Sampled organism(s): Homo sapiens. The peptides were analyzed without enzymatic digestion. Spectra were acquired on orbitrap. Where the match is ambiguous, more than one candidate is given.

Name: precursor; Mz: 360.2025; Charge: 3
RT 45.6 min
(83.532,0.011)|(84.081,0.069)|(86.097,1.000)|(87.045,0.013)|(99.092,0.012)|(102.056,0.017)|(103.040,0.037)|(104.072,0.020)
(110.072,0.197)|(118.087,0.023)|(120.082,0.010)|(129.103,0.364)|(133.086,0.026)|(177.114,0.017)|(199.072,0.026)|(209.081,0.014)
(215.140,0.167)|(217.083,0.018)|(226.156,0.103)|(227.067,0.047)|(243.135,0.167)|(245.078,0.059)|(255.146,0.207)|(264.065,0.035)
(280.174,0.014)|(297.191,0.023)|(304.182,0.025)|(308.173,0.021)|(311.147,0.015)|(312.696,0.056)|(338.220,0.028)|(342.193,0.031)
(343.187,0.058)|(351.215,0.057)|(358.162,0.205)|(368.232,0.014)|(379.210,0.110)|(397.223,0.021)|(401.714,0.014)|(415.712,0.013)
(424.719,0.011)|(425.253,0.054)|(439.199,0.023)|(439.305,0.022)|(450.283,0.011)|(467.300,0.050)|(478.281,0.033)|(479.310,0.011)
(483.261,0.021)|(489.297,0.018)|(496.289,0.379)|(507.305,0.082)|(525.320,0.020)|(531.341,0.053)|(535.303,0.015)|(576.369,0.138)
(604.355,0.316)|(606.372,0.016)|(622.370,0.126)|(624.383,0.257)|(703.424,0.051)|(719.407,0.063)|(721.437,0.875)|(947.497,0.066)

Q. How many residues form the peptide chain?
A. The peptide is 10 residues long.

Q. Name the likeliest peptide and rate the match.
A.
  IEDPKAGLHV 0.99

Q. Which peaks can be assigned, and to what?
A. 84.081 [imm K-NH3], 86.097 [imm L/I], 102.056 [imm E], 110.072 [imm H], 118.087 [y1], 215.140 [a2], 217.083 [internal-ED-CO], 226.156 [internal-PK], 227.067 [internal-ED-H2O], 243.135 [b2], 245.078 [internal-ED], 255.146 [y2], 297.191 [internal-PKA], 304.182 [y6-NH3^2], 308.173 [internal-GLH], 312.696 [y6^2], 358.162 [b3], 368.232 [y3], 379.210 [internal-AGLH], 425.253 [y4], 467.300 [internal-PKAGL], 483.261 [y9^2], 496.289 [y5], 604.355 [internal-PKAGLH], 624.383 [y6], 721.437 [y7], 947.497 [y9-H2O]

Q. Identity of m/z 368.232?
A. m/z 368.232, ion y3, the last 3 residues (LHV), charge 1+.

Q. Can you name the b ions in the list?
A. b2 and b3.

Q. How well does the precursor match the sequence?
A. From the calculated m/z, 360.2012, an error of +3.5 ppm follows.